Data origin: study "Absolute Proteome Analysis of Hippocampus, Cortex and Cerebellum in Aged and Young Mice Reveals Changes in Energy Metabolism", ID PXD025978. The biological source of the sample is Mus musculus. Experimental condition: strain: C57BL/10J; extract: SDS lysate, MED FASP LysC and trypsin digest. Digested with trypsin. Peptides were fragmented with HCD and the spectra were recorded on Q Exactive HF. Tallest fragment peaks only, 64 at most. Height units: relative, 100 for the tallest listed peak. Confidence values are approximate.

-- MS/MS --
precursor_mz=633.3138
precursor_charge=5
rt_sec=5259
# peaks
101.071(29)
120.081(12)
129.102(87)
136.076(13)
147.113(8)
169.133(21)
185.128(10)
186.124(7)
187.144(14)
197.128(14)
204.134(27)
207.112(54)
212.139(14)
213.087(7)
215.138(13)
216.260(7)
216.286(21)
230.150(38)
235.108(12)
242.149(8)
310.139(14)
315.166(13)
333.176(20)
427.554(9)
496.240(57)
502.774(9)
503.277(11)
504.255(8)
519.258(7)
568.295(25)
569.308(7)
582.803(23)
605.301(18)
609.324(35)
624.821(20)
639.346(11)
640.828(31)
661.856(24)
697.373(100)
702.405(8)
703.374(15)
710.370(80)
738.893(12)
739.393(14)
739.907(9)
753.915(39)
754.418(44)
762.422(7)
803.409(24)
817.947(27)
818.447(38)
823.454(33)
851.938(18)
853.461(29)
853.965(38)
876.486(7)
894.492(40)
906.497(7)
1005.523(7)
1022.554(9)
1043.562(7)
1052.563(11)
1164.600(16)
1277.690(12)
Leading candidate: SFGSGTELGHWVTTPPDIPGSRNLHWGEK
Match confidence: good, 85%
Modified residues: none
Formula: C142H208N40O43
Explained intensity: 31%
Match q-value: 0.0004
Neutral mass: 3161.533 Da
Peaks accounted for:
y1 +K	147.113
y3 +GE	333.176
y4 +W	519.258
y11++	640.828
y11+++	427.554
y12++ +I	697.373
y14++ +PD	803.409
y15++ +P	851.938
y15+++	568.295
b2 +SF	235.108
y1-H2O	129.102
y3-H2O	315.166
a2	207.112
internal PPD	310.139
imm(F)	120.081
Further peaks fit a co-eluting peptide: TKPVTGNLRPEEALQALTIYEGK (4+), giving y2 204.134, b2 230.150, y4 496.240, y5 609.324, y6 710.370, y7 823.454, y8 894.492, y9 1022.554